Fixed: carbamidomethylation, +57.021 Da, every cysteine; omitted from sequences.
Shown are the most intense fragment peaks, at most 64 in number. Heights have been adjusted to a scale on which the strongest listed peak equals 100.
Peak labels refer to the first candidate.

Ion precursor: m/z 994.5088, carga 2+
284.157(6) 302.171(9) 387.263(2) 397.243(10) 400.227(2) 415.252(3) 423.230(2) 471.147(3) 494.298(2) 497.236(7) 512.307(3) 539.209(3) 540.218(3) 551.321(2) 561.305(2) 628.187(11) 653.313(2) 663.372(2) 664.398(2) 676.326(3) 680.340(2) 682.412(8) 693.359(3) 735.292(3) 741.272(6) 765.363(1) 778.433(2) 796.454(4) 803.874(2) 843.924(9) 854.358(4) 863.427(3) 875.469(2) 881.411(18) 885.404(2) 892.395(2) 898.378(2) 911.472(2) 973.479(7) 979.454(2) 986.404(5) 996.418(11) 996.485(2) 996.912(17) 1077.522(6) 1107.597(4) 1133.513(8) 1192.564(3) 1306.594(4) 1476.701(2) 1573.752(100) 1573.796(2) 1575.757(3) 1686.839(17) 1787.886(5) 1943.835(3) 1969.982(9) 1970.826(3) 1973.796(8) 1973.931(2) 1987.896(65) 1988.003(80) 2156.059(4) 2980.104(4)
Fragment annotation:
| m/z | ion |
|---|---|
| 653.313 | y5+ |
| 881.411 | y7+ |
| 1077.522 | y9+ |
| 1192.564 | y10+ |
| 1306.594 | y11+ |
| 1476.701 | y13+ |
| 1573.752 | y14+ |
| 1686.839 | y15+ |
| 843.924 | y15++ |
| 1787.886 | y16+ |
| 302.171 | b3+ |
| 415.252 | b4+ |
| 512.307 | b5+ |
| 682.412 | b7+ |
| 796.454 | b8+ |
| 911.472 | b9+ |
| 1107.597 | b11+ |
| 284.157 | b3-H2O+ |
| 397.243 | b4-H2O+ |
| 494.298 | b5-H2O+ |
| 551.321 | b6-H2O+ |
| 664.398 | b7-H2O+ |
| 387.263 | a4+ |
| 1988.003 | precursor+ |
| 497.236 | internal-PGLND |
Rank 1: SLTLPGLNDPVPMYEDVK
Estimated confidence: 99%
Calculated monoisotopic mass: 1986.9972 Da
Precursor error: +2.9 ppm
Backbone bonds with an ion: 9 of 17
Neutral mass: 1987.003 Da
Order not fixed by the main ion series: S1-L2, G6-L7, P10-V11, P12-M13, Y14-K18

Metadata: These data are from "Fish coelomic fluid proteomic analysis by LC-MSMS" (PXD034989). The protein sample was treated with trypsin for digestion. Mass spectrometer used: timsTOF Pro.